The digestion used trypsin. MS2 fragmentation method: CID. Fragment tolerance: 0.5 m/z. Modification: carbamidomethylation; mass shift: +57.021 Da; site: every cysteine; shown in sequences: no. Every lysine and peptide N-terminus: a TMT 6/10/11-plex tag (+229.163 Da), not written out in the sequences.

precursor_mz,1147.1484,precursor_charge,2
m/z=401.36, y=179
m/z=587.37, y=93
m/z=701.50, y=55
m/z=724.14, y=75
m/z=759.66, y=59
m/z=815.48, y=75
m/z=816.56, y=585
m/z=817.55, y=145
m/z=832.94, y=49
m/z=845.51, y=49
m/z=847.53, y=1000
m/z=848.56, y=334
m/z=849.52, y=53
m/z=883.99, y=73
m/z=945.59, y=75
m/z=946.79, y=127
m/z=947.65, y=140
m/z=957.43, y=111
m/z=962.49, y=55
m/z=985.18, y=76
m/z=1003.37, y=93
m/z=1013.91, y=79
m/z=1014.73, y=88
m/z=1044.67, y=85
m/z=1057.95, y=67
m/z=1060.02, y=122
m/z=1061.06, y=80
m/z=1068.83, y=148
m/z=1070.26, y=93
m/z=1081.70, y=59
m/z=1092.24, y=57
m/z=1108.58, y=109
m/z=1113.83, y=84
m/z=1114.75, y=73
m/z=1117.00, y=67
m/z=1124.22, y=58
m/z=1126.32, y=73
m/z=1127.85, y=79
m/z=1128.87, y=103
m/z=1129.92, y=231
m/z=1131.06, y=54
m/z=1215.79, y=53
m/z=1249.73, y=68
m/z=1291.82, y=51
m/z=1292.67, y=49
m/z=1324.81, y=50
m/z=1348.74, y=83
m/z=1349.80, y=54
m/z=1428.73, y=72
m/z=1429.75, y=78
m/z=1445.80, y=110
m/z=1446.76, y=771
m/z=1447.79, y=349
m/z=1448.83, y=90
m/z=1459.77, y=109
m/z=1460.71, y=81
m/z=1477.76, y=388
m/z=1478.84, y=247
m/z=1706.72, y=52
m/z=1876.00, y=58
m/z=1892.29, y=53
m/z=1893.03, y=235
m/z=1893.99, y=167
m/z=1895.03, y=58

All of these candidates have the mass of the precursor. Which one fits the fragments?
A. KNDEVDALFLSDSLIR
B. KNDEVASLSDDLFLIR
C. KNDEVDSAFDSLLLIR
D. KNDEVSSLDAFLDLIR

D

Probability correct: 99%
Interpreted peaks: y7 (847.53), b9 (1446.76), b3 (816.56), y13 (1477.76), b9 isotope (1447.79), y7 isotope (848.56), y13 isotope (1478.84), b13 (1893.03), y3 (401.36), b13 isotope (1893.99), b3 isotope (817.55), b15 2+ (1060.02), y13-H2O (1459.77), b1 (587.37), b5 (1044.67), y12 (1348.74), y13-H2O isotope (1460.71), b9-NH3 (1429.75), b4 (945.59), b9-H2O (1428.73), y11 (1249.73), b13-NH3 (1876.00), b2 (701.50), y8 (962.49), y12 isotope (1349.80), b11 2+ (832.94)